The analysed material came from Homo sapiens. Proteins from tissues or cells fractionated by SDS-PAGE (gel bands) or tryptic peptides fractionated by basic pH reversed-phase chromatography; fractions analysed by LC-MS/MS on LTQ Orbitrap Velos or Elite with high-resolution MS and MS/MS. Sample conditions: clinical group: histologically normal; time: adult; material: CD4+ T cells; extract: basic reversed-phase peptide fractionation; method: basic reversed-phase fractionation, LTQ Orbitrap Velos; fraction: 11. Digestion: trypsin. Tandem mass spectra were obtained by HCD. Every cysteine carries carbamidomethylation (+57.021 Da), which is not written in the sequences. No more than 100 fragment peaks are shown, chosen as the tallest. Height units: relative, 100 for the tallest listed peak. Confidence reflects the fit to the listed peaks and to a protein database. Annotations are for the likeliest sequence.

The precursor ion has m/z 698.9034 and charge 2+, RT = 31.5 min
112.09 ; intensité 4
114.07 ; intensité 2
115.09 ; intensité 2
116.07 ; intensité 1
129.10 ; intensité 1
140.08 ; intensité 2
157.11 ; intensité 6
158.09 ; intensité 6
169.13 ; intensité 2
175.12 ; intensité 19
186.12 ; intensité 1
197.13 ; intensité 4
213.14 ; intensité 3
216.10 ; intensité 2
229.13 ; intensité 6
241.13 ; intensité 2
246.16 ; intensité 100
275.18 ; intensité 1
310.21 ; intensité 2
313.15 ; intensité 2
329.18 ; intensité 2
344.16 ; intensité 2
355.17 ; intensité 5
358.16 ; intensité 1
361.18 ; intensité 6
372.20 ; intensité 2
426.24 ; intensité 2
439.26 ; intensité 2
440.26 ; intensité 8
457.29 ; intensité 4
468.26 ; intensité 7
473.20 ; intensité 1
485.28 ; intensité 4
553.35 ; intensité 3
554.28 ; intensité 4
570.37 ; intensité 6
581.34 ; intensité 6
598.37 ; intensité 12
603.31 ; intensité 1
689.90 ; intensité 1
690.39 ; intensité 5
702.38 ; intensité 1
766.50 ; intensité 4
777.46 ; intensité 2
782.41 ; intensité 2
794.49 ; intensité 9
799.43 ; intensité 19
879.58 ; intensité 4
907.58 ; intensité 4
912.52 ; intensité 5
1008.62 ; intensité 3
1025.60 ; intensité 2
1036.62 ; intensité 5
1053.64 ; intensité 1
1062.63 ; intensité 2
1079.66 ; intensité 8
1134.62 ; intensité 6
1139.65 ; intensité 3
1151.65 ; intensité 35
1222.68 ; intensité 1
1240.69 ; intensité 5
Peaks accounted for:
112.09  immonium R-NH3
157.11  y1-H2O
158.09  y1-NH3
169.13  internal-PV-CO
175.12  y1
197.13  internal-PV
216.10  internal-TN
229.13  y2-NH3
241.13  b2-NH3
246.16  y2
310.21  internal-IPV
329.18  internal-TNI
344.16  y3-NH3
355.17  b3-NH3
358.16  internal-IED
361.18  y3
372.20  b3
439.26  internal-PVIE
457.29  a4
468.26  b4-NH3
473.20  y4-NH3
485.28  b4
554.28  internal-PVIED
570.37  a5
581.34  b5-NH3
598.37  b5
603.31  y5
689.90  prec-H2O++
690.39  prec-NH3++
702.38  y6
766.50  a7
777.46  b7-NH3
782.41  y7-NH3
794.49  b7
799.43  y7
879.58  a8
907.58  b8
912.52  y8
1008.62  a9
1025.60  y9
1036.62  b9
1134.62  b10-NH3
1139.65  y10
1151.65  b10
1222.68  b11
1240.69  y11
Best candidate: RTNIIPVIEDAR
Est. probability: 0.65
Not ruled out: RTNIIPVLEDAR [0.35]
These differ only by I and L, which have the same mass.